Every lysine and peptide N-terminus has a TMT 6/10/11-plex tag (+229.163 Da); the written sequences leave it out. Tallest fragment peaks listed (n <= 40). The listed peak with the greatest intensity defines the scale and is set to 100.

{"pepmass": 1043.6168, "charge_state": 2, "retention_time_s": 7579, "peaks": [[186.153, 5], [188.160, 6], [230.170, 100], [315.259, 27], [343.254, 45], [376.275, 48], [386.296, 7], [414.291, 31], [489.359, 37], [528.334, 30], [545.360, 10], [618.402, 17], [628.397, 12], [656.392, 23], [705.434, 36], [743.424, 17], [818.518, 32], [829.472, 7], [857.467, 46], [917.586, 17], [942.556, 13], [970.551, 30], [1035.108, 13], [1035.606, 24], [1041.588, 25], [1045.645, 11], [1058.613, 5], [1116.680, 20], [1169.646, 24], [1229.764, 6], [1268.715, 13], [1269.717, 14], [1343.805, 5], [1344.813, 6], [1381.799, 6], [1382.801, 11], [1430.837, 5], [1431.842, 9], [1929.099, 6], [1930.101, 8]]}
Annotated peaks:
* 376.275 = y1
* 489.359 = y2
* 618.402 = y3
* 705.434 = y4
* 818.518 = y5
* 917.586 = y6
* 1045.645 = y7
* 1116.680 = y8
* 1229.764 = y9
* 1343.805 = y10
* 1430.837 = y11
* 343.254 = b1
* 414.291 = b2
* 528.334 = b3
* 656.392 = b4
* 743.424 = b5
* 857.467 = b6
* 970.551 = b7
* 1041.588 = b8
* 1169.646 = b9
* 1268.715 = b10
* 1381.799 = b11
* 315.259 = a1
* 386.296 = a2
* 628.397 = a4
* 829.472 = a6
* 942.556 = a7
* 1035.108 = precursor-NH3^2
* 230.170 = cleaved tag
* 1035.606 = precursor-NH3^2 13C
* 1269.717 = b10 13C
* 1344.813 = y10 13C
* 1431.842 = y11 13C
Possible sequences:
1. LANQSNIAQVLSELK [very strong]
Elemental formula: C86[13C]8H162N22[15N]2O28 | Monoisotopic mass: 2085.2199 Da | Precursor error: -0.4 ppm | Explained intensity: 94% | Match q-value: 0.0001 | Residues whose order the peaks leave open: none

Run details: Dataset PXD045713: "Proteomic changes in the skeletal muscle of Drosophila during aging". Sample source (organism): Drosophila melanogaster. The sample: run type: fraction series; strain: w1118; material: thorax (skeletal muscle), male; mixed conditions: age 1 week and 8 weeks; fraction: 6. The enzyme used for digestion was trypsin. Precursors were fragmented using HCD; instrument: Orbitrap Fusion.